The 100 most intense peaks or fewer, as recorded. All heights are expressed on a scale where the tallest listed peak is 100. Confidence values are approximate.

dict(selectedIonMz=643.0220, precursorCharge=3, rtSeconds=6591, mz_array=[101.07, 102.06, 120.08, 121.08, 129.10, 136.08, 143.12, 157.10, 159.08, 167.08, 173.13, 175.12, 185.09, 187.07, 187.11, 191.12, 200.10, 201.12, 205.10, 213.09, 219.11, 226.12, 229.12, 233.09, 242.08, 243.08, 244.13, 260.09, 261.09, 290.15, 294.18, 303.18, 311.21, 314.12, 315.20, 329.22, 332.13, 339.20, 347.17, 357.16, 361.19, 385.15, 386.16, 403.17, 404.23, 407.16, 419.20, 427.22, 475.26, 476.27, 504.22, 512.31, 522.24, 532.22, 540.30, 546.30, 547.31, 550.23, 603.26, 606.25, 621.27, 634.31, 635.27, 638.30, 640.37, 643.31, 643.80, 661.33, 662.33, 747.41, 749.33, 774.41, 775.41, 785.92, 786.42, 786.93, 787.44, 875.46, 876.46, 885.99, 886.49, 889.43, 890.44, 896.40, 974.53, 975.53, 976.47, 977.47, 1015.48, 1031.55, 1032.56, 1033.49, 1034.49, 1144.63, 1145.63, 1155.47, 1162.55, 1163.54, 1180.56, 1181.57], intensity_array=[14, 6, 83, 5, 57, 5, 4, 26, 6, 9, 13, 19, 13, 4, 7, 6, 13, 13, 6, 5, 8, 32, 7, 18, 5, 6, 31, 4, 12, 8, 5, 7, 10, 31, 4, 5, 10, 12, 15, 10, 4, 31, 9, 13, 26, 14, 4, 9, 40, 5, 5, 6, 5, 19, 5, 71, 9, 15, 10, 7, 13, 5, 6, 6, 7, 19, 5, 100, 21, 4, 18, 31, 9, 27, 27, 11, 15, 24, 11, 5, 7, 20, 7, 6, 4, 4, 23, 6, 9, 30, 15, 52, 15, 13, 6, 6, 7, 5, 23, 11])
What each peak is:
- y1, 175.12
- y2, 290.15
- y5, 634.31
- y6, 747.41
- y8, 875.46
- y9, 974.53
- y10, 1031.55
- y11, 1144.63
- y15^2, 785.92
- y17^2, 885.99
- b2, 157.10
- b3, 244.13
- b3-H2O, 226.12
- b4-H2O, 339.20
- a2, 129.10
- internal LPDT, 427.22
- internal PDTLL, 540.30
- y15^2 M+1, 786.42
- y15^2 M+2, 786.93
- y8 M+1, 876.46
- y17^2 M+1, 886.49
- y9 M+1, 975.53
- y10 M+1, 1032.56
- y11 M+1, 1145.63
Assignment: GVSLPDTLLGVGALTDKDR (prob. 0.99)
Calculated monoisotopic mass: 1926.0422 Da
Precursor error: +1.0 ppm
Share of listed intensity explained: 26%
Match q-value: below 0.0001
Precursor neutral mass: 1926.044 Da
Residues whose order the peaks leave open: G1-V2, P5-L8, G12-A13, T15-K17
Looks chimeric with: EMAAFAQFGSDLDAATQR (3+), giving b2 261.09, y2 303.18, b3 332.13, b4 403.17, y3 404.23, y4 475.26, y5 546.30, b5 550.23, b6 621.27, y6 661.33, b7 749.33, y7 774.41, y8 889.43, b8 896.40, y9 976.47, y10 1033.49, b11 1155.47, y11 1180.56

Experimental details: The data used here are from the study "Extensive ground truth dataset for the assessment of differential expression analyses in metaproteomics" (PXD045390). Peptides were generated by digestion with trypsin. Data were collected with HCD fragmentation on Orbitrap Exploris 480.